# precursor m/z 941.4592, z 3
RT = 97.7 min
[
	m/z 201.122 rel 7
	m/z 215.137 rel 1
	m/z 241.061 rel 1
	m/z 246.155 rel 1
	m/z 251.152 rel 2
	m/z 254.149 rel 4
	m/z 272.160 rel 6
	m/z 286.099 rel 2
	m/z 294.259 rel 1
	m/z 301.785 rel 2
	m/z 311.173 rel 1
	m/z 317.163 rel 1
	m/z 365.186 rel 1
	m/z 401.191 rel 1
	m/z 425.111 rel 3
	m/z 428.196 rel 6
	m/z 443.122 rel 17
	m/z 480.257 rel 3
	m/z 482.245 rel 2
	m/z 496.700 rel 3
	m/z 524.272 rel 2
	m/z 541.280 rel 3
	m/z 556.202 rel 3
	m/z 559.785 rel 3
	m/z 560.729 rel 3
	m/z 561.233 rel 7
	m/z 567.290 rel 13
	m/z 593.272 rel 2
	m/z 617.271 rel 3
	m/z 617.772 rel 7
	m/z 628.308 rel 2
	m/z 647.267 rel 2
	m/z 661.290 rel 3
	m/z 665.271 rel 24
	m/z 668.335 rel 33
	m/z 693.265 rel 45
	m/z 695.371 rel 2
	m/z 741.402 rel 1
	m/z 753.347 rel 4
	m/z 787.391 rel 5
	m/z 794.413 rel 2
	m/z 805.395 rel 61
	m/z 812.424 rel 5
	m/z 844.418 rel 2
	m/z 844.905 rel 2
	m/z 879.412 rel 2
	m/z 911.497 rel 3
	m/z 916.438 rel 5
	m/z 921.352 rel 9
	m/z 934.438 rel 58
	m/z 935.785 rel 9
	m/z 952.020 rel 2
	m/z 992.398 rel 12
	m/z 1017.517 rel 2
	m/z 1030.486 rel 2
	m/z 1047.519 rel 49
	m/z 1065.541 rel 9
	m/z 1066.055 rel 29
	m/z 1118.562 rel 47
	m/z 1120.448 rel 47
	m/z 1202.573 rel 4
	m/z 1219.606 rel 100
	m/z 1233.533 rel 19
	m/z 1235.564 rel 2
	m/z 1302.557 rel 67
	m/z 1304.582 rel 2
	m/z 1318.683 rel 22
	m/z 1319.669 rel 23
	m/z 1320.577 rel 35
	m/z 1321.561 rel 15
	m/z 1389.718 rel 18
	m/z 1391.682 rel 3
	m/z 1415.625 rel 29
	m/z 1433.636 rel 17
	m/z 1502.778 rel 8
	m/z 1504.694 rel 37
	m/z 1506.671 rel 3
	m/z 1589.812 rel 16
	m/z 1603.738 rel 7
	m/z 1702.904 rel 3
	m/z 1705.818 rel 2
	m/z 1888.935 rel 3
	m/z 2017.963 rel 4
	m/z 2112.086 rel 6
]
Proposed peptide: C(+39.99)PSDLHPMAQLSLAVTALEHTSSFAR
Chance of being right: 70%
Close rivals: something else (confidence 30%)
Neutral mass: 2821.356 Da
Annotated peaks: 246.155 is y(2) +AR, 480.257 is y(4) +SF, 567.290 is y(5) +S, 668.335 is y(6) +T, 805.395 is y(7) +H, 934.438 is y(8) +E, 1047.519 is y(9) +L, 524.272 is y(9)++, 1118.562 is y(10) +A, 559.785 is y(10)++, 1219.606 is y(11) +T, 1318.683 is y(12) +V, 1389.718 is y(13) +A, 695.371 is y(13)++, 1502.778 is y(14) +L, 1589.812 is y(15) +S, 1702.904 is y(16) +L, 1065.541 is y(20)++, 241.061 is b(2) +C(+39.99)P, 443.122 is b(4) +SD, 556.202 is b(5) +L, 693.265 is b(6) +H, 921.352 is b(8) +PM, 992.398 is b(9) +A, 496.700 is b(9)++, 1120.448 is b(10) +Q, 560.729 is b(10)++, 1233.533 is b(11) +L, 617.271 is b(11)++, 1320.577 is b(12) +S, 1433.636 is b(13) +L, 1504.694 is b(14) +A, 1603.738 is b(15) +V, 1888.935 is b(18) +TAL, 2017.963 is b(19) +E, 787.391 is y(7)-H2O, 916.438 is y(8)-H2O, 1030.486 is y(9)-NH3, 1202.573 is y(11)-NH3, 2112.086 is y(20)-H2O, 425.111 is b(4)-H2O, 1302.557 is b(12)-H2O, 1415.625 is b(13)-H2O, 879.412 is b(17)-H2O++, 665.271 is a(6), 935.785 is precursor-NH3+++, 201.122 is LS internal, 251.152 is LH internal, 254.149 is SLA-H2O internal, 272.160 is SLA internal, 428.196 is PMAQ internal, 541.280 is PMAQL internal, 628.308 is PMAQLS internal

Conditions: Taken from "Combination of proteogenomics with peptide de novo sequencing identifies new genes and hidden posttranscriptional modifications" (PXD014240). Biological source: Sordaria macrospora. Recorded for this sample: strain: R19027 (wild type); genotype: wild type; genome: PRJNA391581; material: mycelium; time: 7 days; medium: BMM liquid medium; method: trypsin digestion, pH 8. enzyme=trypsin.